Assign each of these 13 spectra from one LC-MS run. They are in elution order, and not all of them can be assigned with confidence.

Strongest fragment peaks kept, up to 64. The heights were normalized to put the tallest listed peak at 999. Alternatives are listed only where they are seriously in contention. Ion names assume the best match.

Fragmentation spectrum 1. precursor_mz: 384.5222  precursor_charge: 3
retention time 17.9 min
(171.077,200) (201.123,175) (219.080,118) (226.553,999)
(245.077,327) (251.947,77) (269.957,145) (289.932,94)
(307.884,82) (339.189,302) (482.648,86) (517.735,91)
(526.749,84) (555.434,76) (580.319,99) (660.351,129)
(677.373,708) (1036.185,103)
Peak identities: y4 580.32 | y5 677.37 | y5 2+ 339.19 | y8 2+ 526.75 | y5-NH3 660.35 | y8-H2O 2+ 517.74 | a2 201.12 | int ED 245.08
Candidates:
1. VEDMPNRYK (prob. 90%)
Measured neutral mass: 1150.545 Da

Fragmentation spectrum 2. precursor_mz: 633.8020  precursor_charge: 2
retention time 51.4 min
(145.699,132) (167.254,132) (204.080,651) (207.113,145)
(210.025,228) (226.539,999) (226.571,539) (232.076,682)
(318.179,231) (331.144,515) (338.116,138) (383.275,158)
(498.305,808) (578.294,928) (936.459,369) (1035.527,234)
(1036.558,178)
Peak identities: y4 318.18 | y6 578.29 | y9 936.46 | y10 1035.53 | b2 232.08 | b3 331.14 | a2 204.08
Candidates:
1. C(+57.02)AVMNLPYGGGK (prob. 90%)
Measured neutral mass: 1265.589 Da

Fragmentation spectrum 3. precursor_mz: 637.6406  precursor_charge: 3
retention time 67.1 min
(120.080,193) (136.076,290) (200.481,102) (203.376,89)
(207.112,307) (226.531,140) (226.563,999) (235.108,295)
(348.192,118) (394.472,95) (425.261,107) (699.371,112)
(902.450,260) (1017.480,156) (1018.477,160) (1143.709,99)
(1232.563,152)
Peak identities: y3 425.26 | y8 902.45 | y9 1017.48 | y11 1232.56 | b2 235.11 | b3 348.19 | a2 207.11 | Imm-F 120.08 | Imm-Y 136.08 | y9 iso1 1018.48
Candidates:
1. AYILSMSQDGFGTDHIR (prob. 90%)
Measured neutral mass: 1909.900 Da

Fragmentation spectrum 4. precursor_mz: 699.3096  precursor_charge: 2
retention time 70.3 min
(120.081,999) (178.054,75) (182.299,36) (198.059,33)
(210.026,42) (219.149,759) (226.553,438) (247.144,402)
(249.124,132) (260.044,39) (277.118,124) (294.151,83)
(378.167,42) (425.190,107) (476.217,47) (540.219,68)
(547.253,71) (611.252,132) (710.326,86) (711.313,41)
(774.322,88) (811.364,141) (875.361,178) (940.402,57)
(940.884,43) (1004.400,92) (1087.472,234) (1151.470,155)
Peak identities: y2 294.15 | y3 425.19 | y4 540.22 | y5 611.25 | y6 774.32 | y7 875.36 | y8 1004.40 | y9 1151.47 | b2 247.14 | y2-NH3 277.12 | y4-CH4SO 476.22 | y5-CH4SO 547.25 | y7-CH4SO 811.36 | y8-CH4SO 940.40 | y9-CH4SO 1087.47 | a2 219.15 | int FET 378.17 | Imm-F 120.08
Candidates:
1. FVFETYADMM(+15.99)K (prob. 80%)
2. FVFETYADM(+15.99)MK (prob. 20%)
Measured neutral mass: 1396.605 Da

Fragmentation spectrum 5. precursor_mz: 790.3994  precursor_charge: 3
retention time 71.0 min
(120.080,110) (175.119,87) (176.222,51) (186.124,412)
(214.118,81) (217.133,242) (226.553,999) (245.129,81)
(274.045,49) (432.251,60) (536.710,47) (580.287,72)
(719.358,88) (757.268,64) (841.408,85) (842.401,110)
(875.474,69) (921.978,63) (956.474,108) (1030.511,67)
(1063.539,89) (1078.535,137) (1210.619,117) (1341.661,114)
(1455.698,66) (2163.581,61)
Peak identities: y1 175.12 | y3 432.25 | y9 1063.54 | y10 1210.62 | y11 1341.66 | y17 2+ 956.47 | y19 2+ 1078.54 | b2 214.12 | y12-NH3 2+ 719.36 | a2 186.12 | int PF-CO 217.13 | int PF 245.13 | Imm-F 120.08
Candidates:
1. NVPFAGTDIIMFSTAKEDEKR (prob. 90%)
Measured neutral mass: 2368.176 Da

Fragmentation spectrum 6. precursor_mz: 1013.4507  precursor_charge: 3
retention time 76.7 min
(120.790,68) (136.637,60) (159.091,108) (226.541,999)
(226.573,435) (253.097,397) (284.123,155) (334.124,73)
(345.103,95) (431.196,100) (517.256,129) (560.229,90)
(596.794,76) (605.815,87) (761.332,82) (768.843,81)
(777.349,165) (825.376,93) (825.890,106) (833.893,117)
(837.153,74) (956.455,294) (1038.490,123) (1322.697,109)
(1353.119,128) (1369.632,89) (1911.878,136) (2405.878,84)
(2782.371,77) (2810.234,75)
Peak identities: y4 517.26 | y6 761.33 | y11 1369.63 | y17 2+ 956.46 | y24 2+ 1353.12 | b2 334.12 | int PGE 284.12 | int PGEF 431.20 | Imm-W 159.09
Candidates:
1. WM(+15.99)PGEFEAYPSTTGVYSMKVEDMPNR (prob. 60%)
Measured neutral mass: 3037.330 Da

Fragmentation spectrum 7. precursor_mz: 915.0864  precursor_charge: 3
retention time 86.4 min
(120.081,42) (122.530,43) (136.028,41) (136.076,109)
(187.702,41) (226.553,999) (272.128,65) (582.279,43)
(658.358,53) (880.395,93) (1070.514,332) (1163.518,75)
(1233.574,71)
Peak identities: y10 1070.51 | y11 1233.57 | b3 272.13 | b7 880.40 | b10 1163.52 | Imm-F 120.08 | Imm-Y 136.08
Candidates:
1. DGVFKWM(+15.99)PGEFEAYPSTTGVYSMK (prob. 60%)
Measured neutral mass: 2742.237 Da

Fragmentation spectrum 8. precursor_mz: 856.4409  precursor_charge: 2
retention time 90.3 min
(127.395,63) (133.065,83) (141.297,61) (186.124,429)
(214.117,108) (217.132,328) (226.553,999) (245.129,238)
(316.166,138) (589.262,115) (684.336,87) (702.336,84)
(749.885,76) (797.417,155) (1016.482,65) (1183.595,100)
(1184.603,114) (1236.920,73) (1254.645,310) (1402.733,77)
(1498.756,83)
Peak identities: y6 684.34 | y7 797.42 | y11 1183.60 | y12 1254.65 | y14 1498.76 | y14 2+ 749.89 | b2 214.12 | a2 186.12 | int PFA 316.17 | int PFAGTD 589.26 | y11 iso1 1184.60
Candidates:
1. NVPFAGTDIIMFSTAK (prob. 90%)
Measured neutral mass: 1710.867 Da

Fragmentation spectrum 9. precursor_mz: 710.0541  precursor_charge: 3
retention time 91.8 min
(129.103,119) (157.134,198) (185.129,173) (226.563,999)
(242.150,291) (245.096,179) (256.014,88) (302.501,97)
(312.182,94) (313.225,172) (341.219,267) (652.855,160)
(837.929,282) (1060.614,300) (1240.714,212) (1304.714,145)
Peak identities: y9 1060.61 | y11 1304.71 | y11 2+ 652.86 | y15 2+ 837.93 | b2 185.13 | b3 242.15 | b4 341.22 | y11-CH4SO 1240.71 | a2 157.13 | a4 313.23 | int PM(+15.99) 245.10
Candidates:
1. AIGVLPDGTPM(+15.99)PSIFEIAKR (prob. 90%)
Measured neutral mass: 2127.140 Da

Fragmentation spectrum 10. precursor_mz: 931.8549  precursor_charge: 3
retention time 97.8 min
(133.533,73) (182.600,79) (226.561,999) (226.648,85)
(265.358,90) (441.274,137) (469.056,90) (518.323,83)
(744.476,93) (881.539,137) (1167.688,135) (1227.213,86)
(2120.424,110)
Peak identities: y6 744.48 | y7 881.54 | y7 2+ 441.27 | b10 1167.69
Candidates:
1. LQTMITRPLIPAFDDTVHILPVFR (prob. 60%)
Measured neutral mass: 2792.543 Da

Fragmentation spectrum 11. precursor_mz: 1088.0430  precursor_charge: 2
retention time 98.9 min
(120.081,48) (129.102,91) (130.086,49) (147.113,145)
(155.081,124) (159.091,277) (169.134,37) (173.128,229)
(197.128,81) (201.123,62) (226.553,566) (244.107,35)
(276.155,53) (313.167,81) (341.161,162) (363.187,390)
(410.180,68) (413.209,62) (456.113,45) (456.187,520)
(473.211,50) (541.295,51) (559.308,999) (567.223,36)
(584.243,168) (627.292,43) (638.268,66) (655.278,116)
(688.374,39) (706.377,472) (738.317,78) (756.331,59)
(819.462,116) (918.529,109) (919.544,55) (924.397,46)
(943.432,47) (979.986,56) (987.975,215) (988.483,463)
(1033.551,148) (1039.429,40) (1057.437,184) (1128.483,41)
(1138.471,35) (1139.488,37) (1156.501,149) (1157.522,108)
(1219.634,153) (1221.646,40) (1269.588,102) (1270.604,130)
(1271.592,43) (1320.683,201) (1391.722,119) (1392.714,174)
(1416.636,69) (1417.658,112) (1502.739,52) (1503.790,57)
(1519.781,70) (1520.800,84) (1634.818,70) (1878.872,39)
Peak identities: y1 147.11 | y2 276.16 | y3 363.19 | y5 559.31 | y6 706.38 | y7 819.46 | y8 918.53 | y9 1033.55 | y10 1219.63 | y11 1320.68 | y12 1391.72 | y13 1519.78 | y14 1634.82 | y17 2+ 987.98 | b2 201.12 | y1-H2O 129.10 | y1-NH3 130.09 | y5-H2O 541.30 | y13-NH3 1502.74 | a2 173.13 | int PG 155.08 | int VP-CO 169.13 | int VP 197.13 | int GW 244.11 | int PGW 341.16 | int PGWD 456.19 | int PGWDQ 584.24 | Imm-F 120.08 | Imm-W 159.09 | y17 2+ iso1 988.48 | y12 iso1 1392.71
Candidates:
1. TVPGWDQATWDVIFPVSEK (prob. 99%)
Measured neutral mass: 2174.071 Da

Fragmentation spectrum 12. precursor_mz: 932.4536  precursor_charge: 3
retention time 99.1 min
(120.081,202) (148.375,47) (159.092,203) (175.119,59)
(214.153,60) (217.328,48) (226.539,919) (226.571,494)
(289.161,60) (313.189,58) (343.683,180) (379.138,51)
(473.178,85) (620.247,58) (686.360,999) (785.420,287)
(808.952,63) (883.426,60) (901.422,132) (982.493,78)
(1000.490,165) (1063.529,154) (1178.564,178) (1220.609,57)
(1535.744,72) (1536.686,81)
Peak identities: y1 175.12 | y3 289.16 | y7 686.36 | y7 2+ 343.68 | y8 785.42 | y10 1063.53 | y11 1178.56 | b3 313.19 | b9 901.42 | b10 1000.49 | b9-H2O 883.43 | b10-H2O 982.49 | a2 214.15 | Imm-F 120.08 | Imm-W 159.09
Candidates:
1. QLAESGTVDVIFGGGWDMFVPTAQGGR (prob. 90%)
Measured neutral mass: 2794.339 Da

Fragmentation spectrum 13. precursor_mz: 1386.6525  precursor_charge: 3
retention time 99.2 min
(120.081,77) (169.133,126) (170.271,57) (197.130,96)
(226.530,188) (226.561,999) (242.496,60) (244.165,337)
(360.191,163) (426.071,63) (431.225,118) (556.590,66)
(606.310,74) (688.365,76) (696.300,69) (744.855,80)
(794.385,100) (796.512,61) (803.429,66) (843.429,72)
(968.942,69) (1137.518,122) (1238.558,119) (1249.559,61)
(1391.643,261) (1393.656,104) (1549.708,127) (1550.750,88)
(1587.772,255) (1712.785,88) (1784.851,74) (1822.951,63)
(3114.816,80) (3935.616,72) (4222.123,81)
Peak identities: y2 244.17 | y10 1137.52 | y11 1238.56 | y17 2+ 968.94 | b11 1249.56 | b13 1391.64 | b14 2+ 744.86 | b15 1587.77 | b15 2+ 794.39 | int PVY 360.19 | Imm-F 120.08
Candidates:
1. VGFGWTTFDHTAAPVPVYAFGPGAYYFTGFMDNTDIPK (prob. 60%)
Measured neutral mass: 4156.936 Da

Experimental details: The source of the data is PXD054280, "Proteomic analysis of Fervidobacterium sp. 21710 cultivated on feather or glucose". The study asks which enzymes the thermophilic anaerobic bacterium Fervidobacterium sp. 21710 uses to degrade chicken feather keratin. Cells were grown with feather or glucose as sole carbon source, and both the cellular proteome and the exoproteome were analysed by label-free shotgun proteomics and compared between feather and glucose cultures. The sample: organism: Fervidobacterium sp; strain: DSM 21710; genome: CP126500. Digestion protease: trypsin. Analysis was carried out on Orbitrap Exploris 480.